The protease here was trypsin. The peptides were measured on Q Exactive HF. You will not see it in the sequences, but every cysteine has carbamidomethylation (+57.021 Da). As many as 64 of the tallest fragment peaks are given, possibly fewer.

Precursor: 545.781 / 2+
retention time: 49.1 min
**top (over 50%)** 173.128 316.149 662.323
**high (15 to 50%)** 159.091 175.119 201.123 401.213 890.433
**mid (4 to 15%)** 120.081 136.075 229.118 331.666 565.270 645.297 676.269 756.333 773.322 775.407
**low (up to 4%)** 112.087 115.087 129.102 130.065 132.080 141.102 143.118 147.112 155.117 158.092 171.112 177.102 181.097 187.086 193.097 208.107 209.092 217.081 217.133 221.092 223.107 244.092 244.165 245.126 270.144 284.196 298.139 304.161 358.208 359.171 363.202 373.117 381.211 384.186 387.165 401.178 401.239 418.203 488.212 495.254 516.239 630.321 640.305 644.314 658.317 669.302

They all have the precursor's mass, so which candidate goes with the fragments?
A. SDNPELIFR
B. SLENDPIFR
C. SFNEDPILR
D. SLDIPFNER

Choice D (SLDIPFNER).

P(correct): 99%
Interpreted peaks: imm. R-NH3 at 112.087, imm. F at 120.081, y1-NH3 at 158.092, a2 at 173.128, y1 at 175.119, b2 at 201.123, internal-PF-CO at 217.133, internal-LD at 229.118, internal-NE at 244.092, internal-PF at 245.126, b3-H2O at 298.139, y2 at 304.161, b3 at 316.149, y5^2+ at 331.666, internal-PFN at 359.171, y3-NH3 at 401.178, y3 at 418.203, internal-PFNE at 488.212, y4 at 565.270, y5-H2O at 644.314, y5-NH3 at 645.297, y5 at 662.323, y6 at 775.407, y7 at 890.433